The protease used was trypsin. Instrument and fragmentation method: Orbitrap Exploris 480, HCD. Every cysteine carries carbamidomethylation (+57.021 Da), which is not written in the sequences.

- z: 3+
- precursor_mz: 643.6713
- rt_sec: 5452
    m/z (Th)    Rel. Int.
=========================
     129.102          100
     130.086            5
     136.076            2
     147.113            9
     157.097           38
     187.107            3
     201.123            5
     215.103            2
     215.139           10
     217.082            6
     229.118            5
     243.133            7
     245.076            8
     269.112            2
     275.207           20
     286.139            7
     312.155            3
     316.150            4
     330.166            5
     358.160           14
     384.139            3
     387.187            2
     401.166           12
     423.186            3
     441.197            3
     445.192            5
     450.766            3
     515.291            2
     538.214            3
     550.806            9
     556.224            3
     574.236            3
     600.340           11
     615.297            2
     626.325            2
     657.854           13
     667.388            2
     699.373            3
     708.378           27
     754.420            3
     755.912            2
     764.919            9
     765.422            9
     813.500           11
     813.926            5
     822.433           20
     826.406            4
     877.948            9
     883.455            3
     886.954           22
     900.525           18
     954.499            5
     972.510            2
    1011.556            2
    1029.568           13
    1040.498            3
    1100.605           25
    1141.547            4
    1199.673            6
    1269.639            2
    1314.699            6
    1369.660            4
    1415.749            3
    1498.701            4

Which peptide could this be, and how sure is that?
[Carbamyl]-IEDLTDVAESPLRGDKK 0.85

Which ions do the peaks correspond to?
y1 +K 147.113; y2 +K 275.207; y7 813.500; y8 +S 900.525; y8^2 450.766; y9 +E 1029.568; y9^2 515.291; y10 +A 1100.605; y10^2 550.806; y11 +V 1199.673; y11^2 600.340; y12 +D 1314.699; y12^2 657.854; y13 +T 1415.749; y13^2 708.378; y14^2 +L 764.919; y15^2 +D 822.433; y16^2 +E 886.954; b1 +[Carbamyl]-I 157.097; b2 +E 286.139; b3 +D 401.166; b5 +LT 615.297; y1-NH3 130.086; y3-NH3^2 187.107; y9-H2O 1011.556; y13-H2O^2 699.373; y14-H2O^2 755.912; y15-NH3^2 813.926; y16-H2O^2 877.948; a1 129.102; internal DL-CO 201.123; internal DV 215.103; internal LT 215.139; internal TD 217.082; internal DL 229.118; internal ED 245.076; internal DLT-H2O 312.155; internal TDV 316.150; internal DLT 330.166; internal EDL 358.160; internal TDVA 387.187; internal DLTD 445.192; internal PLRGDK 667.388; y14^2 iso1 765.422

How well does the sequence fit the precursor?
The m/z should be 643.6690 in theory, so the error is +3.6 ppm.

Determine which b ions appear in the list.
b1, b2, b3 and b5.